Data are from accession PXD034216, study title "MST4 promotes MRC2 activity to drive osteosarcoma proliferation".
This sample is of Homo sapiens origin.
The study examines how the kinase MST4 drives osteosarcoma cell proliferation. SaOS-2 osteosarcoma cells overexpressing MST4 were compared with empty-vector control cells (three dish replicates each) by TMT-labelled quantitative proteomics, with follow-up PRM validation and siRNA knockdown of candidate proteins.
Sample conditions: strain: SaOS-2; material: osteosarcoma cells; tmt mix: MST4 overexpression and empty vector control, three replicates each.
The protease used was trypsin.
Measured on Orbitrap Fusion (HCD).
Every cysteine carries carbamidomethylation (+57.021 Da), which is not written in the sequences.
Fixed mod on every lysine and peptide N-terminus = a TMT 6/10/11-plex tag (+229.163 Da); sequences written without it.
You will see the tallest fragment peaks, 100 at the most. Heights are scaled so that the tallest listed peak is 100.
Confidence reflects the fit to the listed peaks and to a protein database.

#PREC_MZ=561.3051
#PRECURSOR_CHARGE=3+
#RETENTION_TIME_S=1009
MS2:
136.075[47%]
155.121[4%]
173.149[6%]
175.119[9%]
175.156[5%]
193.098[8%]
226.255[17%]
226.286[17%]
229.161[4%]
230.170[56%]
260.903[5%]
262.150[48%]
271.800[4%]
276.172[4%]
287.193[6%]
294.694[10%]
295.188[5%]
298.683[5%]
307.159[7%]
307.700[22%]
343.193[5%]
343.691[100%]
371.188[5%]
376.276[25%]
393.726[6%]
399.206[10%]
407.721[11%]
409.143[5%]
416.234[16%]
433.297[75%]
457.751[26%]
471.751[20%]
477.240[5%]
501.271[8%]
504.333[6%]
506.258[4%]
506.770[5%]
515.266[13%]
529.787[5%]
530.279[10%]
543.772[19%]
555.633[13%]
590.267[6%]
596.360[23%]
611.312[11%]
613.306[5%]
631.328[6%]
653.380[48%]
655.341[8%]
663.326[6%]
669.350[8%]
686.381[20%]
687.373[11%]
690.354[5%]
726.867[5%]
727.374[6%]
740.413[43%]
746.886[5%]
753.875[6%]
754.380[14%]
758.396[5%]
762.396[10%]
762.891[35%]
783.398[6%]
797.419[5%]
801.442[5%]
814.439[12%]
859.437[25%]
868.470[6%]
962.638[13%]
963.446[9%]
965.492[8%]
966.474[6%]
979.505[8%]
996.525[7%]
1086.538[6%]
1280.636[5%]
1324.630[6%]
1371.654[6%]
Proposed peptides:
1) GR(+14.02)GGDQQSGYGK: likely, 75%
2) GRGGD(+14.02)QQSGYGK: long shot, 15%
Protein match: Isoform 3 of Heterogeneous nuclear ribonucleoprotein D0 (HNRNPD, Q14103-3)
Position in protein: 281-292
Protein's organism: Homo sapiens
Ions assigned under the best match: y1 376.276; y2 433.297; y3 596.360; y3++ 298.683; y4 653.380; y5 740.413; y6 868.470; y7 996.525; y10++ 613.306; b1 287.193; b2++ 229.161; b5 686.381; b5++ 343.691; b6 814.439; b6++ 407.721; b7++ 471.751; b8++ 515.266; b9 1086.538; b9++ 543.772; y7-NH3 979.505; b5-NH3 669.350; b6-NH3 797.419; b6-NH3++ 399.206; b8-H2O++ 506.258; precursor-NH3+++ 555.633; Imm-Y 136.075; intact tag 230.170